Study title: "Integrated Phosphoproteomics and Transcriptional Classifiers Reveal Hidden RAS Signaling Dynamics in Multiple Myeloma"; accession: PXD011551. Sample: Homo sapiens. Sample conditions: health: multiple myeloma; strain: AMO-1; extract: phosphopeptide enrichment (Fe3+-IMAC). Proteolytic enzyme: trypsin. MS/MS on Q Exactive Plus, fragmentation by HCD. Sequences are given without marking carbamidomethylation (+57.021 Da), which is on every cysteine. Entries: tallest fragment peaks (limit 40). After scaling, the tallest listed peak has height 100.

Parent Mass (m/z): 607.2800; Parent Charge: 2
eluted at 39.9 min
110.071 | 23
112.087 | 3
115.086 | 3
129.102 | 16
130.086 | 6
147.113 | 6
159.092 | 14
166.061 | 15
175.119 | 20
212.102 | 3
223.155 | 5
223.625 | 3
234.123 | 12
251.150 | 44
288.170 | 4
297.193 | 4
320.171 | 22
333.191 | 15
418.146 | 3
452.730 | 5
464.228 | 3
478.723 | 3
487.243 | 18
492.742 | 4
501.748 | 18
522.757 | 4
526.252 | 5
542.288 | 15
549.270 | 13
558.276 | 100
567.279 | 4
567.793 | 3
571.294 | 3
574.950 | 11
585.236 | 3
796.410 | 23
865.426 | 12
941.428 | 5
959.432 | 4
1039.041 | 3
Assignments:
  147.113 y1 +K
  333.191 y2 +W
  571.294 y4 +TH
  796.410 y6 +PQ
  251.150 b2 +LH
  418.146 b3 +S[+79.9663]
  129.102 y1-H2O
  130.086 y1-NH3
  865.426 y7-H3PO4
  501.748 y8-H3PO4++
  320.171 b3-H3PO4
  223.155 a2
  110.071 immonium H
  159.092 immonium W
Peptide: LHS[+79.9663]PQTHWK
Confidence: confident, 99%
Mods: phosphorylation on S3
Precursor error: +1.1 ppm
Intensity explained: 44%
Bonds covered: 5 of 8
Protein match: tRNA endonuclease ANKZF1 (ANKZF1, Q9H8Y5)
Organism: Homo sapiens
Order taken from the database: L1-H2, P4-Q5, T6-H7